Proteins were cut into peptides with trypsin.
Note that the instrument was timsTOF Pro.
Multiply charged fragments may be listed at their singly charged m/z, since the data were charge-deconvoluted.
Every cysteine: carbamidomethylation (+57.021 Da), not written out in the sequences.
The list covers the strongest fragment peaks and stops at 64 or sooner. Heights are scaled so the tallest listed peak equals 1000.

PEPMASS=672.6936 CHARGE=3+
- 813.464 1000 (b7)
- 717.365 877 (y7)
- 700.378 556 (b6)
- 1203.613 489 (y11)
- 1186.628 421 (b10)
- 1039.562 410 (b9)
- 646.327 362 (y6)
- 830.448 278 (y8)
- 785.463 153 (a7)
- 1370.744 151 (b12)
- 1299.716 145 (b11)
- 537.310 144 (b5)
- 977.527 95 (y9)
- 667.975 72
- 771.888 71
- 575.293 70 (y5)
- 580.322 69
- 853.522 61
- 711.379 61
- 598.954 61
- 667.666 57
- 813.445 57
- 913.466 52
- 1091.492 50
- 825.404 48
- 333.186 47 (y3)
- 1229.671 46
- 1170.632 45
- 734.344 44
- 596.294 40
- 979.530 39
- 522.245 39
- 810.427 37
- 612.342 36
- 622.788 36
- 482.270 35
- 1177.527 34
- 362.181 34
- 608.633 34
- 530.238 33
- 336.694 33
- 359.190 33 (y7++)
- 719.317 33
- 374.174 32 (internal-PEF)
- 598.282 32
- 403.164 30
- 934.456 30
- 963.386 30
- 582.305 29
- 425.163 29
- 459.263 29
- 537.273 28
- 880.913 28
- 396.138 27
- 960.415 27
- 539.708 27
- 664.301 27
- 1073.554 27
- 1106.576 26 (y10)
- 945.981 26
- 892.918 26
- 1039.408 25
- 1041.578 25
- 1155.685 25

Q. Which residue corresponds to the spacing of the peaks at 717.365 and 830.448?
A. The residue mass of leucine or isoleucine (L/I) is 113.084, which matches the gap of 113.083.

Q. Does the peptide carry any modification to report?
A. Modifications to report: none.

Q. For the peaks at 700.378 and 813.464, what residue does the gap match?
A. The residue matching the gap of 113.086 is leucine or isoleucine (L/I), residue mass 113.084.

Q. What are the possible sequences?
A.
#1 PRPSVYIPEFIAANQSAR, 99%

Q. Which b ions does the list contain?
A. b5, b6, b7, b9, b10, b11 and b12.

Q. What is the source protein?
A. Inositol-3-phosphate synthase 1 (ISYNA1, Q9NPH2), residues 174 to 191.